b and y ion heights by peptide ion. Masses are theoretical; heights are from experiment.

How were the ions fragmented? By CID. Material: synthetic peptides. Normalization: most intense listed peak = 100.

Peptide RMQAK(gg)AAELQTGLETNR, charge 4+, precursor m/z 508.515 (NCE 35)
195.608 1 y3²⁺
244.126 1 b4²⁺
260.130 7 y4²⁺
288.149 1 b2
289.162 4 y2
316.672 6 y5²⁺
334.171 1 b8³⁺
345.182 7 y6²⁺
365.195 9 b5²⁺
371.866 3 b9³⁺
390.210 33 y3
395.706 9 y7²⁺
400.713 12 b6²⁺
414.552 10 b10³⁺
416.207 4 b3
436.232 11 b7²⁺
448.235 18 b11³⁺
459.736 4 y8²⁺
467.242 16 b12³⁺
487.245 10 b4
515.606 1 y13³⁺
516.278 4 y9²⁺
519.252 55 y4
547.951 17 b14³⁺
557.295 16 b9²⁺
580.799 3 y10²⁺
581.971 6 y15³⁺
616.318 4 y11²⁺
621.325 15 b10²⁺
625.651 3 y16³⁺
632.336 15 y5
651.836 3 y12²⁺
671.848 18 b11²⁺
689.358 10 y6
700.359 100 b12²⁺
756.901 12 b13²⁺
772.905 3 y13²⁺
790.405 7 y7
821.422 4 b14²⁺

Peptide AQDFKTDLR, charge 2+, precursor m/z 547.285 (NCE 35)
175.119 6 y1
200.103 3 b2
252.642 2 y4²⁺
288.203 100 y2
315.130 8 b3
390.224 3 y6²⁺
403.230 2 y3
447.738 8 y7²⁺
462.198 4 b4
504.278 10 y4
511.767 3 y8²⁺
590.293 2 b5
632.373 9 y5
691.341 1 b6
779.441 11 y6
806.368 85 b7
894.468 12 y7
919.452 2 b8

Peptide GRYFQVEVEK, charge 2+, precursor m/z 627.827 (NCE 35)
214.130 3 b2
276.155 15 y2
375.224 31 y3
376.198 7 b6²⁺
377.193 2 b3
440.719 7 b7²⁺
490.253 5 b8²⁺
504.266 14 y4
524.262 6 b4
554.775 2 b9²⁺
599.317 2 y9²⁺
603.335 11 y5
652.320 17 b5
731.393 5 y6
751.389 30 b6
878.462 6 y7
880.431 100 b7
979.500 73 b8
1041.525 11 y8
1108.542 69 b9

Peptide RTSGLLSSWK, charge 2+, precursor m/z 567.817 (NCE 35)
258.156 1 b2
314.692 6 b6²⁺
333.192 32 y2
345.188 2 b3
358.208 2 b7²⁺
367.216 1 y6²⁺
401.725 4 b8²⁺
402.210 7 b4
420.224 21 y3
439.243 3 y8²⁺
489.766 4 y9²⁺
494.764 2 b9²⁺
507.256 33 y4
515.294 29 b5
620.340 11 y5
628.378 49 b6
715.410 44 b7
733.424 5 y6
790.446 3 y7
802.442 100 b8
877.478 4 y8
978.525 10 y9
988.521 82 b9

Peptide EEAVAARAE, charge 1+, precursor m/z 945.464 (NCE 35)
330.130 3 b3
446.236 4 y4
500.235 5 b5
517.273 3 y5
571.272 4 b6
616.341 3 y6
687.378 100 y7
727.373 44 b7
798.410 33 b8
816.421 66 y8

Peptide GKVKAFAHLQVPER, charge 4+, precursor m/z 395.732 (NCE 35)
175.119 15 y1
186.124 7 b2
201.111 23 y3²⁺
242.666 6 b5²⁺
250.645 2 y4²⁺
280.501 1 b8³⁺
285.192 4 b3
304.162 7 y2
314.674 3 y5²⁺
318.196 2 b9³⁺
351.719 35 b7²⁺
360.882 100 b10³⁺
366.201 2 y9³⁺
371.216 9 y6²⁺
401.214 72 y3
413.287 6 b4
420.248 37 b8²⁺
432.579 6 y11³⁺
439.746 4 y7²⁺
465.602 70 y12³⁺
469.270 2 b13³⁺
475.264 18 y8²⁺
476.790 22 b9²⁺
484.324 2 b5
500.283 28 y4
508.300 3 y13³⁺
540.819 89 b10²⁺
548.799 12 y9²⁺
584.317 12 y10²⁺
590.353 22 b11²⁺
628.341 5 y5
648.365 1 y11²⁺
741.425 2 y6

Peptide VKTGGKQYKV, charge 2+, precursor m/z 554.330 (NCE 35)
228.171 24 b2
246.181 4 y2
329.218 5 b3
409.245 4 y3
431.743 4 b8²⁺
440.748 11 y8²⁺
495.790 75 b9²⁺
504.795 73 y9²⁺
537.303 12 y4
571.356 5 b6
665.398 2 y5
699.415 3 b7
722.420 4 y6
779.441 26 y7
862.478 32 b8
880.489 100 y8

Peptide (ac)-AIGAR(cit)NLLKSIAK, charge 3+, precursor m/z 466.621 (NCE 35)
147.113 2 y1
218.150 1 y2
227.139 4 b2
273.684 2 y5²⁺
284.160 2 b3
330.226 2 y6²⁺
386.768 22 y7²⁺
418.266 8 y4
522.332 4 y9²⁺
534.314 2 b10²⁺
546.361 10 y5
557.851 4 y10²⁺
586.362 100 y11²⁺
590.856 1 b11²⁺
626.326 21 b6
642.904 31 y12²⁺
659.445 3 y6
739.410 8 b7
852.494 12 b8